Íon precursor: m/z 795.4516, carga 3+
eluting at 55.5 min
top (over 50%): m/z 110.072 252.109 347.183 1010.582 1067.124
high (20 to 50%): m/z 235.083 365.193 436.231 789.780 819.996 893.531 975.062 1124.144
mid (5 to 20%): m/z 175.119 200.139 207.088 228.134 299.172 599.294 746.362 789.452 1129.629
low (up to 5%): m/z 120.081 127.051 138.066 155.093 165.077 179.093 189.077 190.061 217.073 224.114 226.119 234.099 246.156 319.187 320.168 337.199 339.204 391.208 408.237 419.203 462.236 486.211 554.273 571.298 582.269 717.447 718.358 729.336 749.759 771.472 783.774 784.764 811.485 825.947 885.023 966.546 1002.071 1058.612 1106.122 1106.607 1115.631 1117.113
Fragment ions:
y1 +R 175.119
y2 +A 246.156
y6 717.447
y14²⁺ 771.472
y15²⁺ +P 819.996
y16²⁺ +F 893.531
y17²⁺ +Y 975.062
y18²⁺ +A 1010.582
y19²⁺ +I 1067.124
y20²⁺ +N 1124.144
b2 +HN 252.109
b3 +I 365.193
b4 +A 436.231
b5 +Y 599.294
b6 +F 746.362
y15-NH3²⁺ 811.485
y16-NH3²⁺ 885.023
y17-NH3²⁺ 966.546
y18-NH3²⁺ 1002.071
y19-NH3²⁺ 1058.612
y20-NH3²⁺ 1115.631
b2-H2O 234.099
b2-NH3 235.083
b3-H2O 347.183
b4-NH3 419.203
b5-NH3 582.269
b6-NH3 729.336
b15-NH3²⁺ 825.947
a2 224.114
a3 337.199
a4 408.237
a5 571.298
precursor-H2O³⁺ 789.452
precursor-NH3³⁺ 789.780
internal NI-CO 200.139
internal PQ 226.119
internal NI 228.134
internal NIA 299.172
internal PQI 339.204
internal NIAY 462.236
imm(H) 110.072
imm(F) 120.081
Candidate sequences: {"HNIAYFPQIVSVAARMLKVAR": "99%"}
Modified residues: none | Calculated mass: 2383.3311 Da | Bonds covered: 10 of 20 | Precursor neutral mass: 2383.333 Da

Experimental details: Derived from Homo sapiens. The proteins had been digested by trypsin. Fragmentation used: HCD.